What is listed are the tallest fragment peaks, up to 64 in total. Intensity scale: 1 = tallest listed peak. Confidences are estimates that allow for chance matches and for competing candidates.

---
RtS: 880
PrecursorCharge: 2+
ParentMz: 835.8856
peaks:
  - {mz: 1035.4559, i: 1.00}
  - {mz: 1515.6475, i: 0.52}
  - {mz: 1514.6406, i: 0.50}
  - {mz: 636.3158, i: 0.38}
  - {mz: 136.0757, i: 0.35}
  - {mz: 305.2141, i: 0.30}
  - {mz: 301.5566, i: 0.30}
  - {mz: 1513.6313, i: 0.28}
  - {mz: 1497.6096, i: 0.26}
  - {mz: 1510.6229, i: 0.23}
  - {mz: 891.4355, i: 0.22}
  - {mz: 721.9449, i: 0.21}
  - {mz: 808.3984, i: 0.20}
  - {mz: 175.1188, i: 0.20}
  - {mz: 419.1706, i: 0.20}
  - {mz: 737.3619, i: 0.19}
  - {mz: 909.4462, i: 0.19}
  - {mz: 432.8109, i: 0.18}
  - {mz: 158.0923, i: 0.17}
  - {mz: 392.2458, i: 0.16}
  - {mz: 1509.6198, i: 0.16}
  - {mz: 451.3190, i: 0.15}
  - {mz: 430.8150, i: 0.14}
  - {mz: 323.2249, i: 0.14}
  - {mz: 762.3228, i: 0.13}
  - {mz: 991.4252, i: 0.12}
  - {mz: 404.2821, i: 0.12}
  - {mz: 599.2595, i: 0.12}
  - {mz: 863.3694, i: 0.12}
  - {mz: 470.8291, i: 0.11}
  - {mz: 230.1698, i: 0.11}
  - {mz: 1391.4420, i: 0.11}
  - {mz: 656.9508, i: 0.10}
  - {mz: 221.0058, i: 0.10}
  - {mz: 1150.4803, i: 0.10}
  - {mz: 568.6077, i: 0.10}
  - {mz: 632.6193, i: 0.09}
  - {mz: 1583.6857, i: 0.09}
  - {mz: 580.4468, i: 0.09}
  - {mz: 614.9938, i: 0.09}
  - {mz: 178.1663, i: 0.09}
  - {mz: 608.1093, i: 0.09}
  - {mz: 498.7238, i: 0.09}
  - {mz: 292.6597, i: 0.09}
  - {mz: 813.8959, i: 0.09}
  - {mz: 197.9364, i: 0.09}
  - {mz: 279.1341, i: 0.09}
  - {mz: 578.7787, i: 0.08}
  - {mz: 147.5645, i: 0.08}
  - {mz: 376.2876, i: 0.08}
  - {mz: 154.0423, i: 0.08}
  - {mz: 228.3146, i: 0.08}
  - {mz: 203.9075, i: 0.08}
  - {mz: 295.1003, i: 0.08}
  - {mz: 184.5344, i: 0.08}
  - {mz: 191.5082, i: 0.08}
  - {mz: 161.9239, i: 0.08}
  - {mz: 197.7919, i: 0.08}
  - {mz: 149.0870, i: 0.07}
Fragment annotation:
- 175.1188: y1
- 599.2595: y4
- 762.3228: y5
- 863.3694: y6
- 1035.4559: y8
- 1150.4803: y9
- 392.2458: b1
- 636.3158: b3
- 737.3619: b4
- 808.3984: b5
- 909.4462: b6
- 158.0923: y1-NH3
- 419.1706: y3-NH3
- 891.4355: b6-H2O
- 136.0757: Imm-Y
- 305.2141: cleaved tag
ID: (+304.21)-SEDTATYYC(+57.02)TR 99%
Modified residues: a TMTpro tag on the N-terminus and carbamidomethylation on C9
Molecular formula: C64[13C]7H108N16[15N]2O26S
Theoretical neutral mass: 1669.7578 Da
Precursor mass error: -0.7 ppm
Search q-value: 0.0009
Order not fixed by the main ion series: Y8-T10

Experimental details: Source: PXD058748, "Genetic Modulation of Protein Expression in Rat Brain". Sample origin: Rattus norvegicus. The sample was digested using trypsin. Instrument: Orbitrap Fusion; fragmentation: HCD.